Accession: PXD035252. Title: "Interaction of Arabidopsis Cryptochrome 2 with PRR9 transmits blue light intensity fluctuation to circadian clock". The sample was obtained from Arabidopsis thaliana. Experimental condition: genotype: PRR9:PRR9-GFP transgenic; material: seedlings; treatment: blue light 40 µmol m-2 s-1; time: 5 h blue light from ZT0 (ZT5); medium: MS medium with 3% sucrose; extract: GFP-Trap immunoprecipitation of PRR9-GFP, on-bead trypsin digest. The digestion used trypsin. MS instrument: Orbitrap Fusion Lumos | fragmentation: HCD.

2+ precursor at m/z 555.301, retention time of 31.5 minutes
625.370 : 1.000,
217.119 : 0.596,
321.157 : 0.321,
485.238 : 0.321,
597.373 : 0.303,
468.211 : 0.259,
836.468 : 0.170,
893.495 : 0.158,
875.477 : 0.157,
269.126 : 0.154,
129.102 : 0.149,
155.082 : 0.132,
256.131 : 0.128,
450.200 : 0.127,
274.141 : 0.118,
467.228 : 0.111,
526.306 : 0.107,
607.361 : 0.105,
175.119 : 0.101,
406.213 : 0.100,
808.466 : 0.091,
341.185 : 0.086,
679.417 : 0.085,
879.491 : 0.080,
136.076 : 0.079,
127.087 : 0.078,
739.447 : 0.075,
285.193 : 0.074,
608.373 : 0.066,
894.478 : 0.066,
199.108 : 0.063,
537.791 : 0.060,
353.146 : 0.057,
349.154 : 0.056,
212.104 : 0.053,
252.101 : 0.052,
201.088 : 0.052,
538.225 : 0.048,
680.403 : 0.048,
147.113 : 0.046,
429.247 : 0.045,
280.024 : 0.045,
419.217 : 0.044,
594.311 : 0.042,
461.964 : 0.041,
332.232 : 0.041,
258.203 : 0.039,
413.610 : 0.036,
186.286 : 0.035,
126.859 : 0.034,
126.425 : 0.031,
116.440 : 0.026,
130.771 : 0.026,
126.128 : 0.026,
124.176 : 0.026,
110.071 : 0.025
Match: KGVSGPVPNGPT
Confidence in the match: 99%
Chemical formula: C48H80N14O16 | Share of listed intensity explained: 65% | Cleavages seen: 6 of 11 | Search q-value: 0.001 | Measured neutral mass: 1108.587 Da | Cleavage: one end was not made by the enzyme | Stretches of unproven order: K1-V3, S4-G5, P8-N9, P11-T12
Identified fragments: {"y2": 217.119, "y3": 274.141, "y5": 485.238, "b3": 285.193, "b5": 429.247, "b6": 526.306, "b7": 625.370, "b9": 836.468, "b10": 893.495, "y2-H2O": 199.108, "y3-H2O": 256.131, "y5-H2O": 467.228, "y5-NH3": 468.211, "b7-H2O": 607.361, "b10-H2O": 875.477, "a7": 597.373, "int GP-CO": 127.087, "int GP": 155.082, "int PN": 212.104, "int PNG": 269.126, "int VSGP": 341.185}